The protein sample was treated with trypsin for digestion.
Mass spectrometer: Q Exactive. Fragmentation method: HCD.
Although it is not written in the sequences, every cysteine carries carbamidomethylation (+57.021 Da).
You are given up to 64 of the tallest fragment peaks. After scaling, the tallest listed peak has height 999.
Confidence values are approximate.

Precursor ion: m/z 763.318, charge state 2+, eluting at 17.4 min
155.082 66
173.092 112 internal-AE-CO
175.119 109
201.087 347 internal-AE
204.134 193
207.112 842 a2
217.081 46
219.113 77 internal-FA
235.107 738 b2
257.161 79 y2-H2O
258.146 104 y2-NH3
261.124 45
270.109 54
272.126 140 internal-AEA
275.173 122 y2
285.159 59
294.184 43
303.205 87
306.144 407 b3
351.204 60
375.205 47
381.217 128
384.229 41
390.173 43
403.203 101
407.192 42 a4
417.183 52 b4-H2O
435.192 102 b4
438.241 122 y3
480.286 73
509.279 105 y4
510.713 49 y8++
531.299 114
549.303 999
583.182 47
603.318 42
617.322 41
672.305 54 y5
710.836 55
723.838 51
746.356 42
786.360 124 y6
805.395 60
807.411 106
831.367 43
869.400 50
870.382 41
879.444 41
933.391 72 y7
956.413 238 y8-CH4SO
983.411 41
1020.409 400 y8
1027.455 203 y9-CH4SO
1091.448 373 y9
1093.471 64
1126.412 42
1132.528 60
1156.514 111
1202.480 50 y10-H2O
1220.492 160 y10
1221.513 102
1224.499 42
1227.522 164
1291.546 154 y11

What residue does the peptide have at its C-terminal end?
K = lysine.

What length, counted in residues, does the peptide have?
It contains 13 residues.

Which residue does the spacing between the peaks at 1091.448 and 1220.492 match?
The gap comes to 129.044. The residue that fits is glutamate (E), residue mass 129.043.

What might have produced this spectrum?
1. SFAEASM(ox)NM(diox)AYQK - 90%

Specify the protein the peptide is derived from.
Isocitrate dehydrogenase [NADP] (P50218, Nicotiana tabacum), residues 193 to 205; number of other genes with the same peptide: 4.

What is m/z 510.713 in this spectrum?
The peak at m/z 510.713 is assigned to y8++, which represents the last 8 residues (SMNMAYQK), charge 2+.